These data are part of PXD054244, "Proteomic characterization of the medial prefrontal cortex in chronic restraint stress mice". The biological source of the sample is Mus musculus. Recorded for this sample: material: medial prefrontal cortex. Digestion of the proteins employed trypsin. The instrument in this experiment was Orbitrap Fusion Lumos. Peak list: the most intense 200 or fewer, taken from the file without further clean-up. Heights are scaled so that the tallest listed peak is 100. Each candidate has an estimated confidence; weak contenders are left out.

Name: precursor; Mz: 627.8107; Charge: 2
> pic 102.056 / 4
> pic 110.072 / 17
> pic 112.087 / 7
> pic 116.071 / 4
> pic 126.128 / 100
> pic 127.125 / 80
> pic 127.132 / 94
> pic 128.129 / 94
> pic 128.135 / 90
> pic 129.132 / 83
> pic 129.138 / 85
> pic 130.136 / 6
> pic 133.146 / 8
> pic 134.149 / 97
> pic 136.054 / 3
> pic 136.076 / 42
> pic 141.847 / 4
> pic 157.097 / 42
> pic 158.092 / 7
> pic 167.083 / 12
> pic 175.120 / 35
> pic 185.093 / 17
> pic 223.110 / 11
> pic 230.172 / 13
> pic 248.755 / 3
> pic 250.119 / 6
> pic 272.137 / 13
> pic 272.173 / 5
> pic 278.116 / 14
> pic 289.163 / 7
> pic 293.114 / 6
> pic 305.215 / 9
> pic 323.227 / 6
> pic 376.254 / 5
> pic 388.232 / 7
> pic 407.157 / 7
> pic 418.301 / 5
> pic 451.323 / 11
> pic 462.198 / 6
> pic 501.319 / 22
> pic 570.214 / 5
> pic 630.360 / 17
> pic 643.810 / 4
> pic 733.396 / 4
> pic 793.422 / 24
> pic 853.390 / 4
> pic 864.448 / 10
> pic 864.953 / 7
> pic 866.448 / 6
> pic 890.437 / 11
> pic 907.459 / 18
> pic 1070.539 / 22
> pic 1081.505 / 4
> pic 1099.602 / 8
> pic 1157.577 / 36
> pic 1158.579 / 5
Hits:
#1 PSYNYEIVNR [secure, 99%]
Chemical formula: C56H83N15O18
Precursor error: +2.2 ppm
Explained intensity: 28%
Source protein: Cytoplasmic dynein 1 heavy chain 1 (Dync1h1, Q9JHU4)
Location: 3373-3382
Species: Mus musculus
Peptide ends: one end was not made by the enzyme
Order not fixed by the main ion series: none
Explained peaks: 102.056 imm E, 112.087 imm R-17, 136.076 imm Y, 157.097 a2, 158.092 y1-17, 167.083 b2-18, 175.120 y1, 185.093 b2, 272.137 y2-17, 289.163 y2, 388.232 y3, 407.157 NYE internal, 462.198 b4, 501.319 y4, 630.360 y5, 793.422 y6, 890.437 y7-17, 907.459 y7, 1070.539 y8, 1157.577 y9, 1158.579 y9 13C